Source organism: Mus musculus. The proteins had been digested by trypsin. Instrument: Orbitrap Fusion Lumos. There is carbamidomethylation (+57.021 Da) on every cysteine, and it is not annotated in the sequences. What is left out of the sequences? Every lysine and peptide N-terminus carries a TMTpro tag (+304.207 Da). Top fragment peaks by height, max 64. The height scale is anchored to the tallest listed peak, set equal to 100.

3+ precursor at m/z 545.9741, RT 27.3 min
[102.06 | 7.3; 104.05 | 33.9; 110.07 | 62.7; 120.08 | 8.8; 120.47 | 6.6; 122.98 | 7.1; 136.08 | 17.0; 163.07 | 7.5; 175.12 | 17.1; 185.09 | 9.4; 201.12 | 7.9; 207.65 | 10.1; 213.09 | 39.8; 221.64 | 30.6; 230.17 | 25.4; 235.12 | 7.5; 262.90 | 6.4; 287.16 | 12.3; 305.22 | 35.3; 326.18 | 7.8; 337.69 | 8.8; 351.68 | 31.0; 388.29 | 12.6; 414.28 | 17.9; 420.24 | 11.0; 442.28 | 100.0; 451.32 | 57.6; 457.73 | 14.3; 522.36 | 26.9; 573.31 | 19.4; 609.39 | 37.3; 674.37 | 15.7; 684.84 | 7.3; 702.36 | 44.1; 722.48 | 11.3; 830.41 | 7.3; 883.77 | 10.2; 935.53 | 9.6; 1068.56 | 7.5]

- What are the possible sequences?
  HMEPDLSAK (0.99)

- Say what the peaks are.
  E immonium (102.06), M immonium (104.05), H immonium (110.07), int(PD-CO) (185.09), int(LS) (201.12), int(PD) (213.09), b1++ (221.64), b2++ (287.16), whole tag (305.22), int(PDL) (326.18), b3++ (351.68), a1 (414.28), b1 (442.28), y1 (451.32), b5++ (457.73), y2 (522.36), b2 (573.31), y3 (609.39), a3 (674.37), b3 (702.36), y4 (722.48)